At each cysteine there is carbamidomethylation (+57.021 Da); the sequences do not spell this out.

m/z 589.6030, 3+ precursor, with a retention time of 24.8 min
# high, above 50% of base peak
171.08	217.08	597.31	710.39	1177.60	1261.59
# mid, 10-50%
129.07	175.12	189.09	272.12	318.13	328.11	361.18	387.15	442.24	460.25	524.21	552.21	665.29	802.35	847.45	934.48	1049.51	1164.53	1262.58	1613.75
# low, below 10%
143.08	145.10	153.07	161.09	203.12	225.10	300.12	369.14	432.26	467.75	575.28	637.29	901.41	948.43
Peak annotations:
ion	m/z
y(1)	175.12
y(3)	361.18
y(4)	460.25
y(5)	597.31
y(6)	710.39
y(7)	847.45
y(8)	934.48
y(8)^2	467.75
y(9)	1049.51
y(10)	1164.53
y(11)	1261.59
b(2)	217.08
b(3)	318.13
y(4)-H2O	442.24
b(3)-H2O	300.12
b(4)-H2O	387.15
a(2)	189.09
int(SH)	225.10
int(PDD)	328.11
int(PDDSH)	552.21
int(PDDSHL)	665.29
Top candidate: TDTSTPDDSHLHVGER
Confidence in the match: near certain
Calculated monoisotopic mass: 1765.7867 Da | Matched intensity: 71% | Bond coverage: 12 of 15 | Protein: SmIrV1 protein (Q04702) | Protein positions: 500-515 | Neutral mass: 1765.787 Da | Residues the ladder does not order: T1-D2, S4-T5, G14-E15

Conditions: The sample comes from Schistosoma mansoni. Recorded for this sample: material: esophageal fragment; time: adult, 45 days after mouse infection. The peptides result from digestion with trypsin.